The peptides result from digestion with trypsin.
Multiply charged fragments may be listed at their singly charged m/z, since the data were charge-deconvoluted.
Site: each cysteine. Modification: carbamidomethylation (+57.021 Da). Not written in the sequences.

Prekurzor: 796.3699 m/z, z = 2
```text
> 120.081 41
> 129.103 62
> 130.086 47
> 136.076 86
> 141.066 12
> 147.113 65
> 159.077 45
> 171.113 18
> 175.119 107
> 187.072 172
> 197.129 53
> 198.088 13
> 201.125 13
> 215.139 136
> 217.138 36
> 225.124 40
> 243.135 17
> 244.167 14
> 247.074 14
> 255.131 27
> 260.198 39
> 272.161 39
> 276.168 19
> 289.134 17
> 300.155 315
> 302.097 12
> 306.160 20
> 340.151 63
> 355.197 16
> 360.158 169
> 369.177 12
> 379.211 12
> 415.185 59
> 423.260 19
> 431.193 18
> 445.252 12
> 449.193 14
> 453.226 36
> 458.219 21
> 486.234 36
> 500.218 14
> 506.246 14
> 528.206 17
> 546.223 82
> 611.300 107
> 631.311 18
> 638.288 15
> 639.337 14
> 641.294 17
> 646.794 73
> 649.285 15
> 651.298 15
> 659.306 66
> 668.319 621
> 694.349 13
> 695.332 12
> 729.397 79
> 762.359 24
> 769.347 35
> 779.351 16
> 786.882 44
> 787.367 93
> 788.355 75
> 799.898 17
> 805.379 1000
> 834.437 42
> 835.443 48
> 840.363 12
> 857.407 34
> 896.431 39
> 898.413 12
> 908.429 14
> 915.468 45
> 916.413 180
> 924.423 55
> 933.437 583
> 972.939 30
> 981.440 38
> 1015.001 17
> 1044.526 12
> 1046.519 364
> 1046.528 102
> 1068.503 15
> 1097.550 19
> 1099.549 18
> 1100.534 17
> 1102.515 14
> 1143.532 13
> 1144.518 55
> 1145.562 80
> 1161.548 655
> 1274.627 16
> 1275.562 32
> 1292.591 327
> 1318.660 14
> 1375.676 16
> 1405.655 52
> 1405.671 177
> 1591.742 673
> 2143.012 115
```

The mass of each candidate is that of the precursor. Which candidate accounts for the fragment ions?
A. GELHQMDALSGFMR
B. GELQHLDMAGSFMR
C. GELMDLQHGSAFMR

C, i.e. GELMDLQHGSAFMR. b and y ions with a match: 9 for A, 10 for B and 20 for C.

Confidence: near certain
Annotation: y1 at 175.119 | y2 at 306.160 | y3 at 453.226 | y5 at 611.300 | y6 at 668.319 | y7 at 805.379 | y8 at 933.437 | y9 at 1046.519 | y10 at 1161.548 | y11 at 1292.591 | y11++ at 646.794 | y12 at 1405.671 | b2 at 187.072 | b3 at 300.155 | b4 at 431.193 | b5 at 546.223 | b6 at 659.306 | b7 at 787.367 | b8 at 924.423 | b9 at 981.440 | y2-NH3 at 289.134 | y6-NH3 at 651.298 | y7-NH3 at 788.355 | y8-NH3 at 916.413 | y8-H2O++ at 458.219 | y10-H2O at 1143.532 | y10-NH3 at 1144.518 | y11-NH3 at 1275.562 | y11-NH3++ at 638.288 | b5-H2O at 528.206 | b6-H2O at 641.294 | b7-H2O at 769.347 | a2 at 159.077 | a3 at 272.161 | a6 at 631.311 | a8 at 896.431 | p at 1591.742 | int. EL-CO at 215.139 | int. EL-H2O at 225.124 | int. EL at 243.135 | int. MD at 247.074 | int. LMD at 360.158 | int. LQH at 379.211 | imm(F) at 120.081